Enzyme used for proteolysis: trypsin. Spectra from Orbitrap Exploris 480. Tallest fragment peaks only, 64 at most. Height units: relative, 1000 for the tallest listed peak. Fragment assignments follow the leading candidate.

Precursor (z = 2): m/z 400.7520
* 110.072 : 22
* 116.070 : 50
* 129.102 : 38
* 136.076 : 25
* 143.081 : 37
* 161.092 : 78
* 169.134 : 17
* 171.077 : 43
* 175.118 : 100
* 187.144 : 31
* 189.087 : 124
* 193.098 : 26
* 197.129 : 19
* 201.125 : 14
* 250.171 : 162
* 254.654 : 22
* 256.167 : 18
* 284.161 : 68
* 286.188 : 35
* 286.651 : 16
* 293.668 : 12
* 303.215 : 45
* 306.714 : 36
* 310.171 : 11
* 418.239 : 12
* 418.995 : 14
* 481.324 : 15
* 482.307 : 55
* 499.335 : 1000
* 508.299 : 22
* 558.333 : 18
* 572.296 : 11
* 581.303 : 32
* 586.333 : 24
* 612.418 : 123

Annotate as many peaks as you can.
175.118 y1, 303.215 y2, 499.335 y4, 250.171 y4++, 612.418 y5, 306.714 y5++, 189.087 b2, 286.188 y2-NH3, 481.324 y4-H2O, 482.307 y4-NH3, 171.077 b2-H2O, 284.161 b3-H2O, 161.092 a2, 169.134 internal-PV-CO, 197.129 internal-PV

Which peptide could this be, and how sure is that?
1. STIPVKR [90%]

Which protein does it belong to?
Mitochondrial escape protein 2 (YME2, P32843), residues 130 to 136.

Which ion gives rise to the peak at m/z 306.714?
You are looking at y5++ at m/z 306.714, which corresponds to the last 5 residues (IPVKR), charge 2+.